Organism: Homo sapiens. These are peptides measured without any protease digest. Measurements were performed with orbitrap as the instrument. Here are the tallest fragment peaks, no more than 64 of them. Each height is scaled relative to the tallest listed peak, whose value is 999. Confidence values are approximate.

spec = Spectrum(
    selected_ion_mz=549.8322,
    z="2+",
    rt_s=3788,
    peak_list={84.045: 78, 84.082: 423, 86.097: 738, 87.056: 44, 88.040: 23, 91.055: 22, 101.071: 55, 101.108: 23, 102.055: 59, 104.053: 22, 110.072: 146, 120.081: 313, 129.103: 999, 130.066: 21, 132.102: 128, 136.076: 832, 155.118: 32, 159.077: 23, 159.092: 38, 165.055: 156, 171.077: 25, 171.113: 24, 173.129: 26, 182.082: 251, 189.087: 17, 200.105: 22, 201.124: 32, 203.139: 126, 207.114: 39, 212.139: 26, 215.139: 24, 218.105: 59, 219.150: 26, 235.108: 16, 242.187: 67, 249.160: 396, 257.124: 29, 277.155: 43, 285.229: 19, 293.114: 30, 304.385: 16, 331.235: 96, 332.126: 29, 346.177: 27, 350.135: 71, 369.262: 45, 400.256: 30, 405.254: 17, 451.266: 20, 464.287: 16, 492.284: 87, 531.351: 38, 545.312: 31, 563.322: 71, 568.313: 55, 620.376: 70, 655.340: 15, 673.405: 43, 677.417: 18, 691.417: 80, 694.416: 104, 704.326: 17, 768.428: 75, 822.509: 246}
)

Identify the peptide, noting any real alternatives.
YLKYSIKAL
Match probability: 0.99

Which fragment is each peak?
84.082 (Imm-K-17), 86.097 (Imm-L/I), 101.108 (Imm-K), 132.102 (y1), 136.076 (Imm-Y), 173.129 (internal-SI-28), 201.124 (internal-SI), 203.139 (y2), 242.187 (internal-LK), 249.160 (a2), 277.155 (b2), 331.235 (y3), 400.256 (internal-SIKA), 405.254 (b3), 492.284 (internal-LKYS), 531.351 (y5), 568.313 (b4), 655.340 (b5), 694.416 (y6), 768.428 (b6), 822.509 (y7)

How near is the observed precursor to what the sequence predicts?
The deviation from the calculated m/z of 549.8315 is +1.2 ppm.

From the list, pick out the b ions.
b2, b3, b4, b5 and b6.

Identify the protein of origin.
Histone H1.10 (H1-10, Q92522), residues 88 to 96.